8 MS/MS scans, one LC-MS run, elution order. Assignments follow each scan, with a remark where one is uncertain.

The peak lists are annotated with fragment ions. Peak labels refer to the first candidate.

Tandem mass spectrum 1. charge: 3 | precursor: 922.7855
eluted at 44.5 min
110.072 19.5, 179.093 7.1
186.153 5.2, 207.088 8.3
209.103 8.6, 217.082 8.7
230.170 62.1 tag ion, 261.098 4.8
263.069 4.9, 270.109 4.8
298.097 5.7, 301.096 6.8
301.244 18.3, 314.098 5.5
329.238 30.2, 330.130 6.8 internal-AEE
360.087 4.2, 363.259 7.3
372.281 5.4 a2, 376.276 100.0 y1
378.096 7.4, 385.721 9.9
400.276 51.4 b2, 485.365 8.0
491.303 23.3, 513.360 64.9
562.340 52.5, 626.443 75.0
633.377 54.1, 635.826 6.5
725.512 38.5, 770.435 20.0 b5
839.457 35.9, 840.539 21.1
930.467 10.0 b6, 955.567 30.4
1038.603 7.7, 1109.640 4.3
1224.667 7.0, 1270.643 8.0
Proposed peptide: [+229.1629]-GLPWSC[+57.0215]SAEEVMRFFSDC[+57.0215]K[+229.1629] picked at isotope +2 (confidence 55%)
Observed mass: 2765.335 Da (M+2 peak)

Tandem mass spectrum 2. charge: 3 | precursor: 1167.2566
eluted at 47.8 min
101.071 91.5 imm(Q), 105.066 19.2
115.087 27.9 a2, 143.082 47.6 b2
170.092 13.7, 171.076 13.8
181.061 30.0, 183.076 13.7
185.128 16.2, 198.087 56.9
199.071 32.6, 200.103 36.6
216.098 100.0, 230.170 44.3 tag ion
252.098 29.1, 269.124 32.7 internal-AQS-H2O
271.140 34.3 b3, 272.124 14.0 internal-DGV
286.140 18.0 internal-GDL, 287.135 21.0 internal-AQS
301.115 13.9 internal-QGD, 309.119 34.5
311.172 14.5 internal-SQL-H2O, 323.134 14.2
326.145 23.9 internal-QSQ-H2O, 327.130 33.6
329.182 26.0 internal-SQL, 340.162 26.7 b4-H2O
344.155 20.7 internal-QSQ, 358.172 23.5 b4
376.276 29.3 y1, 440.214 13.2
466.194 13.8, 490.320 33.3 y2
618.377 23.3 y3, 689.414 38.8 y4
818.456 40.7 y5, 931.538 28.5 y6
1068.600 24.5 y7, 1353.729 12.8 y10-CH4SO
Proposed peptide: AAQSQLSQGDLVVAIDGVNTDTM[+15.9949]THLEAQNK[+229.1629] (confidence 90%)
Error: +0.5 ppm
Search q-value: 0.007
Protein's organism: Mus musculus
Observed mass: 3498.748 Da

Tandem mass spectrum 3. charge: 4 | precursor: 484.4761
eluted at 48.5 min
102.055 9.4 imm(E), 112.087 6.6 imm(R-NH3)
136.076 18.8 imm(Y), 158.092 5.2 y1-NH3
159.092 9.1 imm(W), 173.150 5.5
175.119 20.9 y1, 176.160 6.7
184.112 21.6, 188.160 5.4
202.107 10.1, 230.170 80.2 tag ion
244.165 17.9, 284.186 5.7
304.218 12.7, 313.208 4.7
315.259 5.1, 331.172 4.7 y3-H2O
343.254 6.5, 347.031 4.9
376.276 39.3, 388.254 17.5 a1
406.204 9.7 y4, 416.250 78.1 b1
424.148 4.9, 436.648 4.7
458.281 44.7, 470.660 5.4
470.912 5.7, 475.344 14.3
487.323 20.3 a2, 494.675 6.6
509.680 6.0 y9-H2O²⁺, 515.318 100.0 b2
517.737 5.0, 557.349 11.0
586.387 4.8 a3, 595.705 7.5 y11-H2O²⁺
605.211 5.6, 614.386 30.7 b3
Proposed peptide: [+229.1629]-WVVIGDENYGEGSSR with a potassium ion in place of a proton (+37.956 Da) (unlocalised) (confidence 40%)
Observed mass: 1933.875 Da

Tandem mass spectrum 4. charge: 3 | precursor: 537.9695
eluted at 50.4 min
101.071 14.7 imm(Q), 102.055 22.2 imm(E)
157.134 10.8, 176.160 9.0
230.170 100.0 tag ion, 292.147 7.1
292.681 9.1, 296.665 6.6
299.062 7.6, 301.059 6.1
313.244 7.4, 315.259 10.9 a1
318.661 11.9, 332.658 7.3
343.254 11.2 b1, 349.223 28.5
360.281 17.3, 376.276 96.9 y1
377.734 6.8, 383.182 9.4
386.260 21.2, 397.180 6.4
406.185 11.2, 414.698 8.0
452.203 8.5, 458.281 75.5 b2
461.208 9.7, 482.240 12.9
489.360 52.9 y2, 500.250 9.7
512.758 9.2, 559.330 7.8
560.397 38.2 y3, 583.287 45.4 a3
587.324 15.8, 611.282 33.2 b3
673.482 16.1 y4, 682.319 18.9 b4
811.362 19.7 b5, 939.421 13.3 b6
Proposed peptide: [+229.1629]-LDEAEQLALK[+229.1629] + an aluminium ion in place of three protons (+23.958 Da) (site open) (confidence 45%) or [+229.1629]-LDEAEQIALK[+229.1629] and an aluminium ion in place of three protons (+23.958 Da), position not fixed by the fragments (confidence 45%)
The I/L forms fit the peaks equally well.
Observed mass: 1610.887 Da

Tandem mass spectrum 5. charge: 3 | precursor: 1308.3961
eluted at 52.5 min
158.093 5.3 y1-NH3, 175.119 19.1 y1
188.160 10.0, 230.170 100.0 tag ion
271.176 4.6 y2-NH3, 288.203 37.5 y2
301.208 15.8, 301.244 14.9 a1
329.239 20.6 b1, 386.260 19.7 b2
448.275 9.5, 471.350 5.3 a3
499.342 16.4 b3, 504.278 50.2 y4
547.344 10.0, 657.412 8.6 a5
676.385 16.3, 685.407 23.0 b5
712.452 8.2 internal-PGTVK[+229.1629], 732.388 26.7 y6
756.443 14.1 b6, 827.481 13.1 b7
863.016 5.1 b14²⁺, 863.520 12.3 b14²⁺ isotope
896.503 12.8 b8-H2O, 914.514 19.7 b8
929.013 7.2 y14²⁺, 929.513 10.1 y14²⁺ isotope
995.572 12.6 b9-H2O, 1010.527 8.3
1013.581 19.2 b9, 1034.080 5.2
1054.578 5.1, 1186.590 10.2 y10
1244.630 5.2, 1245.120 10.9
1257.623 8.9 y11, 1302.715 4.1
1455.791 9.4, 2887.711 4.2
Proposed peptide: [+229.1629]-VGLGEAASVPGTVK[+229.1629]PEDK[+229.1629]LEAPELDLDSELR picked at isotope +1 (confidence 99%)
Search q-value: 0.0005
Protein's organism: Mus musculus
Observed mass: 3922.166 Da (M+1 peak)

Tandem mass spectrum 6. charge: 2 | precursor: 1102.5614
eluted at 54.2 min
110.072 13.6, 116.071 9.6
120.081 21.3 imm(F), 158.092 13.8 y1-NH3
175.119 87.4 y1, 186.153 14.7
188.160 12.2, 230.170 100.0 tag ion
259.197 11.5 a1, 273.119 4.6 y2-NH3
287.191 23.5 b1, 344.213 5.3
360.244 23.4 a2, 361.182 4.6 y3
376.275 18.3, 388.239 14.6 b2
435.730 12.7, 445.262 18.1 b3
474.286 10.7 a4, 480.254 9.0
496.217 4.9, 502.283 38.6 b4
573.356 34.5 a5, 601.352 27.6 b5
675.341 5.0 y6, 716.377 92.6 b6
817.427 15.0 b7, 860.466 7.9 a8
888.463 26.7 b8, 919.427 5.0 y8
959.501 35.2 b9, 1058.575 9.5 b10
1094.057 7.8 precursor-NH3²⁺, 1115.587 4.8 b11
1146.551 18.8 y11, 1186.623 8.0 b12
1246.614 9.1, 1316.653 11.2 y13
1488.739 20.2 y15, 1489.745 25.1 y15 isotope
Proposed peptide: [+229.1629]-GTGGVDTAAVGAVFD[-18.0106]ISNADR (confidence 85%)
Error: +0.5 ppm
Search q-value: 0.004
Protein's organism: Mus musculus
Observed mass: 2203.108 Da

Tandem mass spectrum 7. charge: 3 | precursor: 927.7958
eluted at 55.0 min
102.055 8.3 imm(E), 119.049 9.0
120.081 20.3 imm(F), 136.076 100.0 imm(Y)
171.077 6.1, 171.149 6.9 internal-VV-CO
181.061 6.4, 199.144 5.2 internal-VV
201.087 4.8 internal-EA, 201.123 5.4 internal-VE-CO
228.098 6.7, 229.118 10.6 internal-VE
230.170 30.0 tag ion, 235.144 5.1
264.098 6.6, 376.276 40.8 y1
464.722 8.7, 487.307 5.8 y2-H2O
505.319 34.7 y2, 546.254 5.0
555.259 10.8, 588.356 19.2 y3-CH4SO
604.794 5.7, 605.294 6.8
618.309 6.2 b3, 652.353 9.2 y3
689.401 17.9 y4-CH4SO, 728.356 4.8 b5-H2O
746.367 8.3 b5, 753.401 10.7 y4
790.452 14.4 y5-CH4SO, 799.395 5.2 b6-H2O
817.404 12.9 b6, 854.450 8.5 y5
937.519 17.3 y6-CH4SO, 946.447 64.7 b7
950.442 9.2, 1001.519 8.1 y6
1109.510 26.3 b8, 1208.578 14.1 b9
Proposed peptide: [+229.1629]-W[+15.9949]GEAGAEYVVESTGVFTTM[+15.9949]EK[+229.1629] (confidence 70%)
Observed mass: 2780.366 Da

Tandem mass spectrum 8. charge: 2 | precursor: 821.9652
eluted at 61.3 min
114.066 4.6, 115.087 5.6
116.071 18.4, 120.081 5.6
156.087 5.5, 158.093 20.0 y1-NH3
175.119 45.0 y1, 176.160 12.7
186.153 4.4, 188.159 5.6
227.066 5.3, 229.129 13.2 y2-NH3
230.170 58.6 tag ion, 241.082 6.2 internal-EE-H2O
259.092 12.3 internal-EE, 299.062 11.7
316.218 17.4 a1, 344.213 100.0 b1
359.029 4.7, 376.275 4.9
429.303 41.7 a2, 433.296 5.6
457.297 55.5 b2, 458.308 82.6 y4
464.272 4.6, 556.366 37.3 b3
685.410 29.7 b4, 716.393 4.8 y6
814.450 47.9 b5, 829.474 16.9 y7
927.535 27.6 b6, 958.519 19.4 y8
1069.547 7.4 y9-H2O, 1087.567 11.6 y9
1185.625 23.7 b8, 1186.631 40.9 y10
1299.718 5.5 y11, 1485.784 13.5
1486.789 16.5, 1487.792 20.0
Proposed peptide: [+229.1629]-NIVEEIE[+14.0157]DLVAR (confidence 75%) or [+229.1629]-NIVEEIED[+14.0157]LVAR (confidence 15%)
The fragments leave the site open.
Protein's organism: Mus musculus
Observed mass: 1641.916 Da

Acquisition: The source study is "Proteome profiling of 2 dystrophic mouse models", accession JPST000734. organism=Mus musculus. Experimental condition: strain: C57BL/6 background; material: tibialis anterior muscle; health: mixed: healthy and Duchenne muscular dystrophy models; time: 80 weeks of age; multiplexed genotypes: wild type, mdx, mdx52 (3 mice each); fraction: IEF fraction 26. Proteolytic enzyme: trypsin. Peptides were fragmented with HCD and the spectra were recorded on Q Exactive.